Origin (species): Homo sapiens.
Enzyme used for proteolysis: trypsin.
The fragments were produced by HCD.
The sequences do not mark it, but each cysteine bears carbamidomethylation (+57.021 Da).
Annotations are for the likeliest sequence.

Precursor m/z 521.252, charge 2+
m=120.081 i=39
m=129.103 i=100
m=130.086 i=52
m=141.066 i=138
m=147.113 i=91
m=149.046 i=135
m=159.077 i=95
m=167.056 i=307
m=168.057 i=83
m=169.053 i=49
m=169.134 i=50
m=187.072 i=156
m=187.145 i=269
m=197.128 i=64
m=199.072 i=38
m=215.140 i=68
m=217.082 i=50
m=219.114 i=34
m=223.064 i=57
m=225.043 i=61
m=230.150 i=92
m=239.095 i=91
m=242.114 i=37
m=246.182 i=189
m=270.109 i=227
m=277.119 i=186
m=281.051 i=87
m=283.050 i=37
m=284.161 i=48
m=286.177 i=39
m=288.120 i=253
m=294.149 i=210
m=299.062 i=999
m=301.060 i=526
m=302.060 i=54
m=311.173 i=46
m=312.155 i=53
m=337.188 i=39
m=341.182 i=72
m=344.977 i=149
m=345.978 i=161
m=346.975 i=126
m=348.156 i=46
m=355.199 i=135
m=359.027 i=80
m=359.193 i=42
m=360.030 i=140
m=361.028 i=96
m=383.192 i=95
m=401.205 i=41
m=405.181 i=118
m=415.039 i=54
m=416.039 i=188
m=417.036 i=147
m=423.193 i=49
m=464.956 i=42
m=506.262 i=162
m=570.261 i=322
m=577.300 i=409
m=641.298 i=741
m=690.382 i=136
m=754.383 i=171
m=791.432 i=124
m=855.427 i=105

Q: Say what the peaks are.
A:
  120.081 immonium F
  129.103 y1-H2O
  130.086 y1-NH3
  147.113 y1
  159.077 a2
  187.072 b2
  230.150 y2-CH4SO
  270.109 b3-H2O
  286.177 internal TLA
  288.120 b3
  294.149 y2
  348.156 internal AFE
  359.193 y3-CH4SO
  383.192 b4-H2O
  401.205 b4
  405.181 y3-H2O
  423.193 y3
  506.262 y4-CH4SO
  570.261 y4
  577.300 y5-CH4SO
  641.298 y5
  690.382 y6-CH4SO
  754.383 y6
  791.432 y7-CH4SO
  855.427 y7

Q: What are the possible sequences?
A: ADTLAFEM(ox)K (confidence 99%)

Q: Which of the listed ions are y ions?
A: y1, y2, y3, y4, y5, y6 and y7.

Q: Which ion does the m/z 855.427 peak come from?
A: You are looking at y7 at m/z 855.427, which corresponds to the last 7 residues (TLAFEMK), charge 1+.

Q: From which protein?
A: Protein Hook homolog 1 (HOOK1, Q9UJC3), residues 392 to 400.

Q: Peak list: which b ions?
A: b2, b3 and b4.